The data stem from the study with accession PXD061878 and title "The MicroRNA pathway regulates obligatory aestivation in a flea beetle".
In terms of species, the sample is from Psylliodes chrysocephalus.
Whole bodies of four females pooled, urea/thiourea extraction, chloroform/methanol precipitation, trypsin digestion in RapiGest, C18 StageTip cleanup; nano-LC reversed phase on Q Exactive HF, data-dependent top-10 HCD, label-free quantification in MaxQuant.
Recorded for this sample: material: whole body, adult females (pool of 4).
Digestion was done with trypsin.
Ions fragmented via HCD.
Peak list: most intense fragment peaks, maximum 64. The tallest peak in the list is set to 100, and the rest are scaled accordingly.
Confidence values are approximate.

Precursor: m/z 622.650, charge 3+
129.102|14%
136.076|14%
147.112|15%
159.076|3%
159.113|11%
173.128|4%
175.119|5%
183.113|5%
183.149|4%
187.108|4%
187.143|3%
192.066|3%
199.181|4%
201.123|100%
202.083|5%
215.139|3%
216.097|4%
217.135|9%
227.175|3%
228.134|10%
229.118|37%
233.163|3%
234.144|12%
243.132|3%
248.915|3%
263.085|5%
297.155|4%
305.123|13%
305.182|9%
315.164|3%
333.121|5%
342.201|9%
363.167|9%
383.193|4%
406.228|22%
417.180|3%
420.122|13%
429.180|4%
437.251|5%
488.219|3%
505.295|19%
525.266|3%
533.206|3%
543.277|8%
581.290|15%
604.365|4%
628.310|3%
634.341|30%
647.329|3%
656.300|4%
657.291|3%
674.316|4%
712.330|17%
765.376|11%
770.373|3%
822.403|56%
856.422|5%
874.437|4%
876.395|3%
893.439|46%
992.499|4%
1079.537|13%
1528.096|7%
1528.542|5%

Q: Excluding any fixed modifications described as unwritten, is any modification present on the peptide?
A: No reportable modification.

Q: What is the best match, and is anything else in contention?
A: DILNSMLSVAGMEVTASK 0.99

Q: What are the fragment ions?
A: 129.102 y1-H2O | 147.112 y1 | 159.076 AS internal | 159.113 SV-CO internal | 187.108 SV internal | 199.181 IL-CO internal | 201.123 a2 | 202.083 NS internal | 227.175 IL internal | 228.134 LN internal | 229.118 b2 | 234.144 y2 | 297.155 LNS-H2O internal | 305.182 y3 | 315.164 LNS internal | 333.121 NSM internal | 342.201 b3 | 383.193 y7++ | 406.228 y4 | 417.180 GMEV internal | 505.295 y5 | 525.266 b5-H2O | 543.277 b5 | 634.341 y6 | 656.300 b6-H2O | 657.291 b6-NH3 | 674.316 b6 | 765.376 y7 | 770.373 b7-NH3 | 822.403 y8 | 856.422 b8-H2O | 874.437 b8 | 893.439 y9 | 992.499 y10 | 1079.537 y11